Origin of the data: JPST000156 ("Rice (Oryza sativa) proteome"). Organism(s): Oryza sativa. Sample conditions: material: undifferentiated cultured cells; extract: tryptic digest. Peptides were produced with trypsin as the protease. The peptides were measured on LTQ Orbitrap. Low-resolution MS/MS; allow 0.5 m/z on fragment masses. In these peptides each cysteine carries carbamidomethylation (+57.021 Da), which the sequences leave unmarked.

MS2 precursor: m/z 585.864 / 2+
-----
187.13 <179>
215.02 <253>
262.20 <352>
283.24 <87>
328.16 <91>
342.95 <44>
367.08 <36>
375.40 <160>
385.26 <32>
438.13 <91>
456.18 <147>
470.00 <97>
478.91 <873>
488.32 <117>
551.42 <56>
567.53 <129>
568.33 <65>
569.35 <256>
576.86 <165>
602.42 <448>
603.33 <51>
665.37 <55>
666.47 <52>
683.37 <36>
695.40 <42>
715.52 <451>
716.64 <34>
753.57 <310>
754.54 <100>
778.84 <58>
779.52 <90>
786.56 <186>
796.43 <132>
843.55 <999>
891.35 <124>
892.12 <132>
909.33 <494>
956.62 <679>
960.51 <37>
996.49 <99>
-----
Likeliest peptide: TLIGALNLLSR [0.99]
Modifications: none; Theoretical neutral mass: 1169.7132 Da; Share of listed intensity explained: 85%; Bond coverage: 9 of 10; Residues whose order the peaks leave open: T1-L2
Ions assigned: 187.13 [a2] | 215.02 [b2] | 262.20 [y2] | 328.16 [b3] | 367.08 [b4-H2O] | 375.40 [y3] | 385.26 [b4] | 438.13 [b5-H2O] | 456.18 [b5] | 470.00 [y9-H2O 2+] | 478.91 [y9 2+] | 488.32 [y4] | 551.42 [b6-H2O] | 569.35 [b6] | 576.86 [p-H2O 2+] | 602.42 [y5] | 603.33 [y5 iso1] | 665.37 [b7-H2O] | 683.37 [b7] | 715.52 [y6] | 716.64 [y6 iso1] | 779.52 [b8-NH3] | 786.56 [y7] | 796.43 [b8] | 843.55 [y8] | 909.33 [b9] | 956.62 [y9] | 996.49 [b10]